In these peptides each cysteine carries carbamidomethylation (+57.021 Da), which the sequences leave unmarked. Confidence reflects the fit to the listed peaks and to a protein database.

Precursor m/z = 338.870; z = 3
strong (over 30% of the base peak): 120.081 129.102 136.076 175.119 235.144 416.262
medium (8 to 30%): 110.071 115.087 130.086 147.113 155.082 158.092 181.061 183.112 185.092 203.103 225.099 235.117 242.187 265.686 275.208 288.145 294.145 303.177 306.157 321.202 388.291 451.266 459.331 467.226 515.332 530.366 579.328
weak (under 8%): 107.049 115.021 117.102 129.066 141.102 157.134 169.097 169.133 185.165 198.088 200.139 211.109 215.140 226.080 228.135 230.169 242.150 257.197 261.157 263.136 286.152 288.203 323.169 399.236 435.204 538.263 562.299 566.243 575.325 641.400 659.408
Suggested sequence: QNLEAALKK (secure)
Modified residues: none | Bonds covered: 6 of 8 | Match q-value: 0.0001 | Protein match: Oligomycin sensitivity conferral protein (733114, Q1HPX3) | Species: Bombyx mori | Precursor neutral mass: 1013.588 Da
Assigned peaks:
129.102 → y1-H2O
147.113 → y1
275.208 → y2
225.099 → b2-H2O
130.086 → y1-NH3
321.202 → y6-H2O 2+
459.331 → y4
530.366 → y5
388.291 → y3
265.686 → y5 2+
467.226 → b4-H2O
659.408 → y6
226.080 → b2-NH3
230.169 → y4 2+
257.197 → y2-H2O
641.400 → y6-H2O
538.263 → b5-H2O

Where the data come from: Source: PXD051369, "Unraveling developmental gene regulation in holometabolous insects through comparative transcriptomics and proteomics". The sample was sourced from Bombyx mori. Conditions of this sample: material: whole animal; time: egg, freshly laid (white); stage: egg. enzyme=trypsin. Instrument used: Orbitrap Exploris 480. Fragmentation used: HCD.